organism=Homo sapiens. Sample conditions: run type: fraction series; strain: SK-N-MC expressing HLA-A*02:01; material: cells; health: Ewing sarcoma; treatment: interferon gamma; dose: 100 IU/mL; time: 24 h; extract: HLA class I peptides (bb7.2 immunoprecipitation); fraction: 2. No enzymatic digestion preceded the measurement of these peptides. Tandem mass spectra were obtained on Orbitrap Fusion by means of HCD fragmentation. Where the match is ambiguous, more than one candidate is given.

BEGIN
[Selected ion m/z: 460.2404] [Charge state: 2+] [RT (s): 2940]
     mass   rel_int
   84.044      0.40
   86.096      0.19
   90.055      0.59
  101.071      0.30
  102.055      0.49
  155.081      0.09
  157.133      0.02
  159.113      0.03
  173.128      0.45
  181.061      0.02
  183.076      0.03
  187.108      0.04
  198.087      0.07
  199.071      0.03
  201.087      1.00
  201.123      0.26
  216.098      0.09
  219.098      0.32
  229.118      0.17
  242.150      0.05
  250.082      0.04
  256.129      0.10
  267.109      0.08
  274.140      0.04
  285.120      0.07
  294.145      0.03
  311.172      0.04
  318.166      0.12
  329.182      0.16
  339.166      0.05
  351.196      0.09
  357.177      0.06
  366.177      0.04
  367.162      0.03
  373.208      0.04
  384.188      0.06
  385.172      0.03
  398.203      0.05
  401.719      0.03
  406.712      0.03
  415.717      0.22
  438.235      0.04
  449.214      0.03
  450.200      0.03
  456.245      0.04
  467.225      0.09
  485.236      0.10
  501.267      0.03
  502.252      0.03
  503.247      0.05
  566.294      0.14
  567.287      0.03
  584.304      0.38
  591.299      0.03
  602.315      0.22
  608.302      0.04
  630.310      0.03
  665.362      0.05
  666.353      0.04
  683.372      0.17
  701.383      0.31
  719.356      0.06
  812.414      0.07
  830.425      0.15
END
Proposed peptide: SLQSSVVEA, probability 99%
Chemical formula: C38H66N10O16
Monoisotopic mass: 918.4658 Da
Error: +0.5 ppm
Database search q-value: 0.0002
Protein: Zinc finger protein 532 (ZNF532, Q9HCE3)
Residues: 575-583
Species: Homo sapiens
Precursor neutral mass: 918.466 Da
Order taken from the database: S1-L2
Identified fragments: 90.055 y1+ +A, 219.098 y2+ +E, 318.166 y3+ +V, 591.299 y6+ +SSV, 719.356 y7+ +Q, 201.123 b2+ +SL, 329.182 b3+ +Q, 503.247 b5+ +SS, 602.315 b6+ +V, 701.383 b7+ +V, 830.425 b8+ +E, 201.087 y2-H2O+, 311.172 b3-H2O+, 398.203 b4-H2O+, 485.236 b5-H2O+, 584.304 b6-H2O+, 683.372 b7-H2O+, 812.414 b8-H2O+, 173.128 a2+, 159.113 internal SV-CO, 187.108 internal SV, 198.087 internal QS-H2O, 216.098 internal QS, 229.118 internal VE, 242.150 internal LQ, 256.129 internal SSV-H2O, 274.140 internal SSV, 373.208 internal SSVV, 84.044 immonium E-H2O, 86.096 immonium L/I, 101.071 immonium Q, 102.055 immonium E